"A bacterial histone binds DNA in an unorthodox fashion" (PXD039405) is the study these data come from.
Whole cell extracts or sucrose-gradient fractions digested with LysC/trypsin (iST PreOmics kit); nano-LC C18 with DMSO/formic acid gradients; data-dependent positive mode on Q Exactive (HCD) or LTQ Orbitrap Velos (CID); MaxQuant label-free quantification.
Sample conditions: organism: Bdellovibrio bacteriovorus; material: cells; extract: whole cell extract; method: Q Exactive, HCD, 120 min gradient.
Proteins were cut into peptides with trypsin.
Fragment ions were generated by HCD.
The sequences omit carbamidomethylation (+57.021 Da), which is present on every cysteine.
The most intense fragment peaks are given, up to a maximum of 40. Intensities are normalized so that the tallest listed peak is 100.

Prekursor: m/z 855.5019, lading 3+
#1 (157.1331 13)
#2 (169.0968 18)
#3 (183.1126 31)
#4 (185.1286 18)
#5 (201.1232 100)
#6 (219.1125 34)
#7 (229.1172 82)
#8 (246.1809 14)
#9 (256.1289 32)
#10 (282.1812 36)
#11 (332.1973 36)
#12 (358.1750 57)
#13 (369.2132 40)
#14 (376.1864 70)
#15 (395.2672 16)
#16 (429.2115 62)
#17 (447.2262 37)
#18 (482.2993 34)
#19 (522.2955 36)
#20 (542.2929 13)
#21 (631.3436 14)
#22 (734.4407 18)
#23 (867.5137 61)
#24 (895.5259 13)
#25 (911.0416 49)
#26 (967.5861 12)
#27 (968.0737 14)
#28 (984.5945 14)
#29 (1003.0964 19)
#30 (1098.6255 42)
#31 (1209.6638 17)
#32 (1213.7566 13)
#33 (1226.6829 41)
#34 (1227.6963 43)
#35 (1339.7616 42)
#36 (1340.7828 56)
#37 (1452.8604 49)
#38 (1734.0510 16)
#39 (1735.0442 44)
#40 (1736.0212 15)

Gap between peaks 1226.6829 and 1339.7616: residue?
Observed 113.0787, residue mass 113.0841, matched to leucine or isoleucine (L/I).

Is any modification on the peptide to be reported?
No, none to report.

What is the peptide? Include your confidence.
EVFALALSPAILLQNHLLVEFVK
Certainty: 0.99

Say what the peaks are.
246.1809 = y2, 522.2955 = y4, 734.4407 = y6, 984.5945 = y8, 1098.6255 = y9, 1226.6829 = y10, 1339.7616 = y11, 1452.8604 = y12, 1734.0510 = y15, 867.5137 = y15(2+), 911.0416 = y16(2+), 967.5861 = y17(2+), 1003.0964 = y18(2+), 229.1172 = b2, 376.1864 = b3, 447.2262 = b4, 631.3436 = b6, 1209.6638 = y10-NH3, 358.1750 = b3-H2O, 429.2115 = b4-H2O, 542.2929 = b5-H2O, 201.1232 = a2, 157.1331 = int(AL-CO), 169.0968 = int(PA), 185.1286 = int(AL), 219.1125 = int(FA), 256.1289 = int(SPA), 282.1812 = int(PAI), 332.1973 = int(FAL), 369.2132 = int(ALSP), 395.2672 = int(PAIL), 1227.6963 = y10 M+1

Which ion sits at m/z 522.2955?
The ion y4 accounts for m/z 522.2955: the last 4 residues (EFVK), charge 1+.

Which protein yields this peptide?
Putative methyltransferase (Bd1701, Q6MMD4, Bdellovibrio bacteriovorus), residues 233 to 255.

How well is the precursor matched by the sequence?
m/z (calc) = 855.4999; error = +2.4 ppm.